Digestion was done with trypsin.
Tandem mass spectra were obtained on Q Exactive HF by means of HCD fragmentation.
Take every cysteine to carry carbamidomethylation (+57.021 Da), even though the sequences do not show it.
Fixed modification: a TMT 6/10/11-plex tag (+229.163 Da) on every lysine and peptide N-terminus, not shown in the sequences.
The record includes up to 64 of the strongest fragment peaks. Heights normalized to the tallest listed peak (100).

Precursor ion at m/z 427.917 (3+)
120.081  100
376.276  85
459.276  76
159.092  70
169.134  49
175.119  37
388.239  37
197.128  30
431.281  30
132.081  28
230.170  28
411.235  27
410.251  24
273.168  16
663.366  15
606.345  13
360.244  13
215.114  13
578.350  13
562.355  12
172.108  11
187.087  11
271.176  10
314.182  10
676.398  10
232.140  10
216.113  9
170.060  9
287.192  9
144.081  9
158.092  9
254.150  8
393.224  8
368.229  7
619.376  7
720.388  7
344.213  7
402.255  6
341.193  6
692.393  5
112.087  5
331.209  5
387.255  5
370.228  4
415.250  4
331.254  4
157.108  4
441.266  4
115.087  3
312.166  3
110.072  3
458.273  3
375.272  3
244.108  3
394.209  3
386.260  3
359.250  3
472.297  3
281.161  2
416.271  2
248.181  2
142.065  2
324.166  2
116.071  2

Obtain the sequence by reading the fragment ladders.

A precursor at m/z 427.917 with charge 3+ means a neutral mass of 1280.729 Da.

The y ions, taken from the C-terminus, build up from water plus a proton (19.018):
y1 376.276: +357.258 = K(+229.16)
y2 562.355: +186.079 = W
y3 619.376: +57.021 = G
y4 676.398: +57.022 = G
From the final y ion to the whole peptide (MH+): 605.34 = a stretch of undetermined residues

b ions in order from the N-terminus, measured from a proton (1.007):
b1 287.192: +286.185 = G with the terminal +229.16
b2 388.239: +101.047 = T
b3 459.276: +71.037 = A
b4 606.345: +147.069 = F
b5 663.366: +57.021 = G
b6 720.388: +57.022 = G
From the final b ion to the whole peptide (MH+ minus water): 543.34 = tentatively K(+229.16) + W, order unknown

The sequence assigned to this spectrum is GTAFGGWK, and its computed mass is 1280.728 Da.

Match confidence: high
Matched peaks: 120.081 -> immonium F, 159.092 -> immonium W, 216.113 -> int GW-CO, 230.170 -> whole tag, 244.108 -> int GW, 273.168 -> y2-NH3^2, 287.192 -> b1, 359.250 -> y1-NH3, 360.244 -> a2, 370.228 -> b2-H2O, 376.276 -> y1, 388.239 -> b2, 431.281 -> a3, 441.266 -> b3-H2O, 459.276 -> b3, 562.355 -> y2, 578.350 -> a4, 606.345 -> b4, 619.376 -> y3, 663.366 -> b5, 676.398 -> y4, 692.393 -> a6, 720.388 -> b6